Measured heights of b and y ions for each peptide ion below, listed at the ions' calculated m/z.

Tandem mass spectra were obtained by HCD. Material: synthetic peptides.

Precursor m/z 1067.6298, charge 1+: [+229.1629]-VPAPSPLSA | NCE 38
	picco 177.087 int. 4 y2
	picco 290.171 int. 4 y3
	picco 329.239 int. 100 b1
	picco 387.224 int. 61 y4
	picco 426.291 int. 19 b2
	picco 474.256 int. 10 y5
	picco 497.328 int. 36 b3
	picco 571.309 int. 27 y6
	picco 594.381 int. 1 b4
	picco 642.346 int. 6 y7
	picco 681.413 int. 8 b5
	picco 739.398 int. 12 y8
	picco 891.550 int. 2 b7

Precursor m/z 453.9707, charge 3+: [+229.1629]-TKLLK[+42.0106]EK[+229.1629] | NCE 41
	picco 253.163 int. 3 y2++
	picco 338.216 int. 4 y3++
	picco 376.276 int. 53 y1
	picco 459.313 int. 100 b2
	picco 505.318 int. 67 y2
	picco 572.397 int. 45 b3
	picco 675.424 int. 41 y3
	picco 685.481 int. 5 b4
	picco 788.508 int. 4 y4

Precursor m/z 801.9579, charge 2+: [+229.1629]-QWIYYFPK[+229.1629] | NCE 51
	picco 358.229 int. 100 b1
	picco 376.276 int. 16 y1
	picco 473.328 int. 26 y2
	picco 544.308 int. 41 b2
	picco 620.397 int. 2 y3
	picco 657.392 int. 15 b3
	picco 820.456 int. 3 b4

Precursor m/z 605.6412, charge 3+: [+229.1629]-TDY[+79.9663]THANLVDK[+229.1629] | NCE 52
	picco 331.218 int. 13 b1
	picco 376.276 int. 47 y1
	picco 446.245 int. 100 b2
	picco 464.194 int. 13 b5++
	picco 491.303 int. 20 y2
	picco 499.713 int. 1 b6++
	picco 556.734 int. 2 b7++
	picco 590.371 int. 10 y3
	picco 689.274 int. 23 b3
	picco 703.455 int. 3 y4
	picco 790.322 int. 14 b4
	picco 817.498 int. 1 y5

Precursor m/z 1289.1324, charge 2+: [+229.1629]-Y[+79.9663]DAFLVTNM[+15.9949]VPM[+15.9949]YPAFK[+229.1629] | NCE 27
	picco 376.276 int. 26 y1
	picco 473.200 int. 6 b1
	picco 523.344 int. 10 y2
	picco 588.227 int. 27 b2
	picco 659.264 int. 5 b3
	picco 691.434 int. 45 y4
	picco 806.332 int. 12 b4
	picco 854.497 int. 12 y5
	picco 919.416 int. 32 b5
	picco 1001.533 int. 4 y6
	picco 1018.485 int. 57 b6
	picco 1098.586 int. 100 y7
	picco 1119.532 int. 7 b7
	picco 1197.654 int. 9 y8
	picco 1233.575 int. 11 b8
	picco 1344.689 int. 6 y9
	picco 1380.611 int. 9 b9
	picco 1458.732 int. 9 y10
	picco 1479.679 int. 52 b10
	picco 1559.780 int. 16 y11
	picco 1658.848 int. 7 y12
	picco 1771.932 int. 4 y13
	picco 1886.831 int. 6 b13

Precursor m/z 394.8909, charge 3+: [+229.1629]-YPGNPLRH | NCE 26
	picco 156.077 int. 12 y1
	picco 261.661 int. 58 y4++
	picco 312.178 int. 10 y2
	picco 318.682 int. 2 y5++
	picco 393.234 int. 100 b1
	picco 395.720 int. 1 y7++
	picco 425.262 int. 27 y3
	picco 490.286 int. 4 b2
	picco 514.298 int. 7 b7++
	picco 522.315 int. 98 y4
	picco 547.308 int. 94 b3
	picco 636.358 int. 6 y5
	picco 661.351 int. 41 b4
	picco 693.379 int. 4 y6

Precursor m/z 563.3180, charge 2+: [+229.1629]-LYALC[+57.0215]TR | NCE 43
	picco 175.119 int. 57 y1
	picco 276.167 int. 14 y2
	picco 343.254 int. 45 b1
	picco 436.197 int. 10 y3
	picco 506.318 int. 50 b2
	picco 549.281 int. 8 y4
	picco 577.355 int. 100 b3
	picco 620.318 int. 17 y5
	picco 690.439 int. 36 b4
	picco 783.382 int. 34 y6
	picco 850.469 int. 6 b5

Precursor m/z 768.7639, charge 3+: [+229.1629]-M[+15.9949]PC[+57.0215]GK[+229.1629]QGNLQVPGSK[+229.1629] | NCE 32
	picco 309.195 int. 5 y4++
	picco 376.276 int. 4 y1
	picco 377.206 int. 17 b1
	picco 520.329 int. 5 y3
	picco 524.788 int. 2 b5++
	picco 588.817 int. 2 b6++
	picco 617.382 int. 100 y4
	picco 674.349 int. 5 b8++
	picco 716.450 int. 13 y5
	picco 730.891 int. 8 b9++
	picco 794.921 int. 23 b10++
	picco 836.001 int. 3 y12++
	picco 844.455 int. 31 b11++
	picco 916.017 int. 1 y13++
	picco 957.593 int. 4 y7
	picco 964.543 int. 32 y14++
	picco 1071.636 int. 1 y8
	picco 1128.657 int. 2 y9
	picco 1256.716 int. 1 y10

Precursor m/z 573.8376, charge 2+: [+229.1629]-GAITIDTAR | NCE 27
	picco 175.119 int. 25 y1
	picco 287.192 int. 3 b1
	picco 347.204 int. 100 y3
	picco 358.229 int. 6 b2
	picco 471.313 int. 11 b3
	picco 572.361 int. 8 b4
	picco 575.315 int. 3 y5
	picco 676.362 int. 6 y6
	picco 685.445 int. 6 b5
	picco 789.446 int. 3 y7
	picco 800.472 int. 64 b6
	picco 901.519 int. 6 b7
	picco 972.556 int. 6 b8